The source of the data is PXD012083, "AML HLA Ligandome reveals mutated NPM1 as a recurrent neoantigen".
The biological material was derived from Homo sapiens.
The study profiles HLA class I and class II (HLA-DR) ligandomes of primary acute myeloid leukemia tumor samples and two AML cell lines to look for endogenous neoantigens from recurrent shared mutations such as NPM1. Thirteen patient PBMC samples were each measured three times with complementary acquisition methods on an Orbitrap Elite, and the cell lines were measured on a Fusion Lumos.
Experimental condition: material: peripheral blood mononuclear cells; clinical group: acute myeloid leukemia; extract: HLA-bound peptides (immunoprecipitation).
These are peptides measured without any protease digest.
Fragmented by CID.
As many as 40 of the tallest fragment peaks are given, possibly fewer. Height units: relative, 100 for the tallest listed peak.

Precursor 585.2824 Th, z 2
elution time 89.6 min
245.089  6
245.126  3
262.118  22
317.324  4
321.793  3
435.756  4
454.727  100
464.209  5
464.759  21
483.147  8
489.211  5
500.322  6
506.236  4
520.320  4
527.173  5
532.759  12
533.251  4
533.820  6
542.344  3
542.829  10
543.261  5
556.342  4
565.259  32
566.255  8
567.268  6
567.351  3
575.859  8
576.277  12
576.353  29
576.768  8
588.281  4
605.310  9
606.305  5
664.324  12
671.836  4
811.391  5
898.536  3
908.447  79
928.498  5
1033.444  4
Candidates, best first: {"FNPFVTSDRS": "99%"}
Elemental formula: C52H76N14O17; Precursor error: -0.9 ppm; Share of listed intensity explained: 66%; Bond coverage: 6 of 9; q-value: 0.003; Precursor neutral mass: 1168.550 Da
Identified fragments: 245.09 (b2-17); 245.13 (y2-17); 262.12 (b2); 454.73 (y8^2); 464.21 (y4); 489.21 (b4-17); 506.24 (b4); 532.76 (b9^2); 565.26 (y5); 576.28 (precursor-18^2); 576.77 (precursor-17^2); 588.28 (b5-17); 605.31 (b5); 664.32 (y6); 811.39 (y7); 908.45 (y8)